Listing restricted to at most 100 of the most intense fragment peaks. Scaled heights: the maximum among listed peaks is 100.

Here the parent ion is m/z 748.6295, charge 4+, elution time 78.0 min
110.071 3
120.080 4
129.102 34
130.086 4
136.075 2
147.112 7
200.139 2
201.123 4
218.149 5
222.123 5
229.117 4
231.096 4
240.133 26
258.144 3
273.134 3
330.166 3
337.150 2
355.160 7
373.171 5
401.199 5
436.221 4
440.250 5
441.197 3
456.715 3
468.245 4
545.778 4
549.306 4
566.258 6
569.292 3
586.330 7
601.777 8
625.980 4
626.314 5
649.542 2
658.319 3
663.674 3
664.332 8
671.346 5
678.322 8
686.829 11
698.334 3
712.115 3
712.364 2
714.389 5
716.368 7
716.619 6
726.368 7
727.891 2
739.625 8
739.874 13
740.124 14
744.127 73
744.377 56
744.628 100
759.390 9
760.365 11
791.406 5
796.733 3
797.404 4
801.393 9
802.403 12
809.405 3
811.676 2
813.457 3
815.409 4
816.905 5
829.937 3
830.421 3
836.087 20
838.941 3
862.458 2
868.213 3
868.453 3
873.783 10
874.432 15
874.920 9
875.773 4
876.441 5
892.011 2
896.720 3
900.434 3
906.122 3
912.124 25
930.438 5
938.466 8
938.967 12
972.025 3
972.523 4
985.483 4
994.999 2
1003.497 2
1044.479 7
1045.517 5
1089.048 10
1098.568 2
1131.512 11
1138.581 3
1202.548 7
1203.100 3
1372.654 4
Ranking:
- EKDLTEVSTLKDLFGLASNEHDLSMAK: secure
Mods: none; Intensity explained: 80%; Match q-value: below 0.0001; Protein match: DCC-interacting protein 13-beta (APPL2, Q8NEU8); Neutral mass: 2990.489 Da; Order not shown by the fragments: S8-T9, K11-D12, S24-M25
Peak labels:
- 744.628: precursor-NH3++++ M+1
- 744.127: precursor-H2O++++
- 744.377: precursor-NH3++++
- 129.102: y1-H2O
- 240.133: b2-H2O
- 912.124: y25+++
- 836.087: y23+++
- 802.403: y22+++
- 938.967: y17++ M+1
- 686.829: y13++
- 760.365: y14++
- 1131.512: y10
- 873.783: y24+++
- 1089.048: y20++
- 759.390: y21+++
- 801.393: y7
- 601.777: y11++
- 664.332: y6
- 678.322: y13-NH3++
- 938.466: y17++
- 716.368: y26++++
- 1202.548: y11
- 147.112: y1
- 1044.479: y9
- 355.160: b3-H2O
- 726.368: y20+++
- 566.258: y10++
- 716.619: y26++++ M+1
- 671.346: b12-H2O++
- 218.149: y2
- 373.171: b3
- 930.438: y8
- 816.905: y15++
- 626.314: y17+++ M+1
- 401.199: y7++
- 797.404: b7-H2O
- 468.245: b4-H2O
- 229.117: internal-DL
- 201.123: y2-NH3
- 1372.654: y13
- 549.306: y5
- 815.409: b7
- 625.980: y17+++
- 985.483: b9-H2O
- 436.221: y4
- 231.096: internal-TE
- 120.080: immonium F
- 130.086: y1-NH3
- 1203.100: y22++
- 830.421: b15-NH3++
- 698.334: b6-H2O
- 829.937: b15-H2O++
- 258.144: b2
- 110.071: immonium H
- 838.941: b15++
- 569.292: b5-H2O
- 663.674: y18+++
- 456.715: y8-H2O++
- 330.166: internal-DLT
- 658.319: y12++
- 1138.581: y21++
- 200.139: y2-H2O
- 1003.497: b9
- 727.891: b13-H2O++
- 1098.568: b10-H2O
- 994.999: y18++

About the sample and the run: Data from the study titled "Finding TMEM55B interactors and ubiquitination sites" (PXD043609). The sample analysed here came from Homo sapiens. Experimental condition: strain: U2OS; material: cells; genotype: overexpression of TMEM55B-GFP; extract: GFP immunoprecipitation, gel bands. Digestion protease: trypsin. How were the spectra acquired? On Orbitrap Fusion Lumos, using HCD.